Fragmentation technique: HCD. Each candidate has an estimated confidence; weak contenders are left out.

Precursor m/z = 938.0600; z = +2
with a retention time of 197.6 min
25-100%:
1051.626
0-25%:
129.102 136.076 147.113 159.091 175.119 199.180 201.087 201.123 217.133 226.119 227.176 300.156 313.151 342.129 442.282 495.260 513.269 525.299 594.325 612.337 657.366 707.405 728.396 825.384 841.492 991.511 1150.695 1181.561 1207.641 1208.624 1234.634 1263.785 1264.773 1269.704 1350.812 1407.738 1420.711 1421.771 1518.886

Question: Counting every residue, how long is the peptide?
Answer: 19 amino acid residues.

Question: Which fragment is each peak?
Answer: 1051.63 [y10] | 1150.70 [y11] | 175.12 [y1] | 199.18 [internal IL-CO] | 1350.81 [y13] | 1263.79 [y12] | 594.33 [b7-H2O] | 612.34 [b7] | 227.18 [internal IL] | 226.12 [internal QP] | 201.12 [internal LS] | 841.49 [y8] | 442.28 [y4] | 728.40 [y7] | 525.30 [b6] | 707.41 [b8-H2O] | 657.37 [y6] | 313.15 [internal SQP] | 1518.89 [y15]

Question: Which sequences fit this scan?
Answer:
  VLSGPASLVPILASQPGIR (near certain)

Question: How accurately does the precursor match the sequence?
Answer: The calculated m/z equals 938.0567; accordingly, the error equals +3.5 ppm.

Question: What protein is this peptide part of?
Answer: Aldehyde dehydrogenase family 16 member A1 (ALDH16A1, Q8IZ83), residues 226 to 244.